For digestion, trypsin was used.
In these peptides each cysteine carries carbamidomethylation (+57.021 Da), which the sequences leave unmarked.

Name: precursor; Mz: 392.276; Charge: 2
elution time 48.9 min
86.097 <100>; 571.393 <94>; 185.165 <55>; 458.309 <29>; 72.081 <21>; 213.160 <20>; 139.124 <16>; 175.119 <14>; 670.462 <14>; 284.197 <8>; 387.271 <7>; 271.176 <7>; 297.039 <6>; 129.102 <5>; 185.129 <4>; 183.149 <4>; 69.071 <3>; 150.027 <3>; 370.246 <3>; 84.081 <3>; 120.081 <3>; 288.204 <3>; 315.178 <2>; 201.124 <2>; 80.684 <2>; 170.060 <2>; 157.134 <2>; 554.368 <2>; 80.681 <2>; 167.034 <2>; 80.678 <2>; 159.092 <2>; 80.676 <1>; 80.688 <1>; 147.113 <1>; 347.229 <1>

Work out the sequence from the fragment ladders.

Precursor m/z 392.276, charge 2+, neutral mass 782.537 Da.

Take water plus a proton (19.018) as the start and read the y series from the C-terminus:
y1 175.119: +156.101 = R
y2 288.204: +113.085 = L/I
y3 387.271: +99.067 = V
y4 458.309: +71.038 = A
y5 571.393: +113.084 = L/I
y6 670.462: +99.069 = V
Delta (MH+ - last y): 113.08 = L/I

This spectrum was matched to IVLAVLR, which has a computed mass of 782.538 Da. These steps cannot tell L from I.

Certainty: 99%
Annotated peaks:
L/I immonium: 86.097
y5: 571.393
a2: 185.165
y4: 458.309
V immonium: 72.081
b2: 213.160
y1: 175.119
y6: 670.462
internal VLA: 284.197
y3: 387.271
y2-NH3: 271.176
internal LA: 185.129
y3-NH3: 370.246
y2: 288.204
internal LA-CO: 157.134
y5-NH3: 554.368